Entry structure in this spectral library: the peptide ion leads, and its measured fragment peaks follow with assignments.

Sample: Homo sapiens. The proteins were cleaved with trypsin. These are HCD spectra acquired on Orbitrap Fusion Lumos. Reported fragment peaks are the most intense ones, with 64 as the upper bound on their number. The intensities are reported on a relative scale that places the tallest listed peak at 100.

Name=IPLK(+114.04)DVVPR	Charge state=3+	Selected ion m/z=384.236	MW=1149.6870
| m/z | INTENSITY (%) | assignment |
| :-: | :-: | :-: |
| 883.542 | 15 |  |
| 719.665 | 15 |  |
| 713.424 | 16 |  |
| 585.338 | 52 | y5 |
| 554.637 | 14 |  |
| 497.490 | 15 |  |
| 490.800 | 25 |  |
| 470.317 | 18 | y4 |
| 448.424 | 15 |  |
| 446.210 | 13 |  |
| 371.243 | 24 | y3 |
| 320.696 | 21 |  |
| 272.172 | 100 | y2 |
| 255.143 | 18 | y2-NH3 |
| 214.476 | 14 |  |
| 211.144 | 12 | b2 |
| 183.149 | 41 | a2 |
| 178.218 | 96 |  |
| 175.119 | 41 | y1 |
| 162.115 | 11 |  |
| 162.073 | 14 |  |
| 147.960 | 29 |  |
| 133.129 | 10 |  |
| 120.080 | 35 |  |
| 110.071 | 14 |  |
Posterior probability: 99%

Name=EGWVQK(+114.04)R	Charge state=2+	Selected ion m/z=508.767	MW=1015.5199
| m/z | INTENSITY (%) | assignment |
| :-: | :-: | :-: |
| 644.387 | 55 | y4 |
| 545.319 | 83 | y3 |
| 484.424 | 15 |  |
| 442.742 | 23 |  |
| 417.255 | 31 | y2 |
| 360.126 | 15 |  |
| 280.545 | 14 |  |
| 258.162 | 15 |  |
| 237.122 | 28 |  |
| 227.769 | 16 |  |
| 220.511 | 15 |  |
| 208.090 | 14 |  |
| 178.216 | 100 |  |
| 159.091 | 46 | W immonium |
| 135.908 | 12 |  |
| 129.936 | 12 |  |
| 108.530 | 8 |  |
| 107.393 | 9 |  |
| 100.407 | 9 |  |
Posterior probability: 98%

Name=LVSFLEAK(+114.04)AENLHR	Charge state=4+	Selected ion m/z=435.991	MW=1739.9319
| m/z | INTENSITY (%) | assignment |
| :-: | :-: | :-: |
| 1714.088 | 10 |  |
| 1052.554 | 11 | y8 |
| 928.572 | 10 |  |
| 740.378 | 12 |  |
| 739.384 | 58 | y6 |
| 668.349 | 26 | y5 |
| 647.854 | 22 | y10(2+) |
| 645.413 | 21 |  |
| 582.306 | 11 | y9-H2O(2+) |
| 581.381 | 14 |  |
| 539.306 | 15 | y4 |
| 526.782 | 20 | y8(2+) |
| 515.303 | 21 |  |
| 514.300 | 13 |  |
| 491.268 | 13 | y7(2+) |
| 398.585 | 8 |  |
| 341.218 | 24 |  |
| 312.177 | 17 | y2 |
| 279.718 | 9 |  |
| 271.144 | 9 |  |
| 262.760 | 8 |  |
| 258.155 | 15 |  |
| 251.149 | 9 |  |
| 243.134 | 11 |  |
| 235.108 | 13 |  |
| 233.165 | 10 |  |
| 216.376 | 8 |  |
| 215.138 | 11 |  |
| 207.112 | 50 |  |
| 190.259 | 7 |  |
| 185.165 | 35 | a2 |
| 181.402 | 7 |  |
| 178.214 | 100 |  |
| 175.118 | 28 | y1 |
Posterior probability: 99%

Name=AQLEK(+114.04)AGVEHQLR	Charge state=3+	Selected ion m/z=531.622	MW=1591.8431
| m/z | INTENSITY (%) | assignment |
| :-: | :-: | :-: |
| 1021.810 | 23 |  |
| 909.495 | 38 | y8 |
| 838.453 | 34 | y7 |
| 760.435 | 24 |  |
| 697.387 | 81 | y11(2+) |
| 640.847 | 50 | y10(2+) |
| 632.340 | 45 |  |
| 631.840 | 25 | y10-H2O(2+) |
| 622.200 | 21 |  |
| 576.814 | 26 |  |
| 576.321 | 27 | y9(2+) |
| 553.323 | 29 | y4 |
| 525.891 | 23 |  |
| 519.943 | 28 |  |
| 483.271 | 21 |  |
| 455.754 | 22 |  |
| 346.726 | 21 |  |
| 277.164 | 21 | y4(2+) |
| 200.103 | 71 | b2 |
| 183.076 | 29 | b2-NH3 |
| 178.227 | 90 |  |
| 178.207 | 100 |  |
| 169.792 | 17 |  |
| 156.812 | 19 |  |
| 144.494 | 18 |  |
| 136.076 | 26 |  |
Posterior probability: 99%